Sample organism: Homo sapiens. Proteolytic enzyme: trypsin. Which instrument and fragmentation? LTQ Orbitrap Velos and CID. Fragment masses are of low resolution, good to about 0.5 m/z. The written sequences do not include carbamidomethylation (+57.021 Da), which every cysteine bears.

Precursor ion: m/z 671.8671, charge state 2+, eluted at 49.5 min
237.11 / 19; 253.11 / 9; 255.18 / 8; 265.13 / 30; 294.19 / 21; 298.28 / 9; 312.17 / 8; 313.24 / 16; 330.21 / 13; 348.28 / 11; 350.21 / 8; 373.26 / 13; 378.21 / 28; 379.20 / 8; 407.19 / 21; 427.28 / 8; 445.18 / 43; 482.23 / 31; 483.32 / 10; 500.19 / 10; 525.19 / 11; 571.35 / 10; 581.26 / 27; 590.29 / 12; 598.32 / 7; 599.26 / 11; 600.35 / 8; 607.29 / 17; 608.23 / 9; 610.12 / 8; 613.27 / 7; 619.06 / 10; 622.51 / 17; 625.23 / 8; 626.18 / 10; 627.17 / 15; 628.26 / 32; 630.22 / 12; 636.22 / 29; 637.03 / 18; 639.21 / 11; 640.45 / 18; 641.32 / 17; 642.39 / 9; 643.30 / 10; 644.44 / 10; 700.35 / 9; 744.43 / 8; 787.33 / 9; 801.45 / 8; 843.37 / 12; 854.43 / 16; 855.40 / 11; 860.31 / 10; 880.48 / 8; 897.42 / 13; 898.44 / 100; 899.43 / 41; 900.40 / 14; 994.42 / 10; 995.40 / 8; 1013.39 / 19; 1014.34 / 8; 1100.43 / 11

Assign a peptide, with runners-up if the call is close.
YR[+10.0083]DPTTVTTLR[+10.0083]
Reliability: 0.99

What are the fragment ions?
y2 = 298.28; b2-H2O = 312.17; b2 = 330.21; b3-H2O = 427.28; b3 = 445.18; y4-H2O = 482.23; y4-H2O M+1 = 483.32; y4 = 500.19; b4-NH3 = 525.19; y10(2+) = 590.29; y5 = 599.26; b5-H2O = 625.23; b5-NH3 = 626.18; b5 = 643.30; y6 = 700.35; b6 = 744.43; y7 = 801.45; b7 = 843.37; y8-H2O = 880.48; y8 = 898.44; y8 M+1 = 899.43; y9 = 1013.39; y9 M+1 = 1014.34

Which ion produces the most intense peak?
m/z 898.44 is identified as y8, representing the last 8 residues (PTTVTTLR), charge 1+.

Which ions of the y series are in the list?
y2, y4, y5, y6, y7, y8, y9 and y10.

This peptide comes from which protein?
Serine/threonine-protein phosphatase 2A 55 kDa regulatory subunit B alpha isoform (PPP2R2A, P63151), residues 143 to 153.

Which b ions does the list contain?
b2, b3, b5, b6 and b7.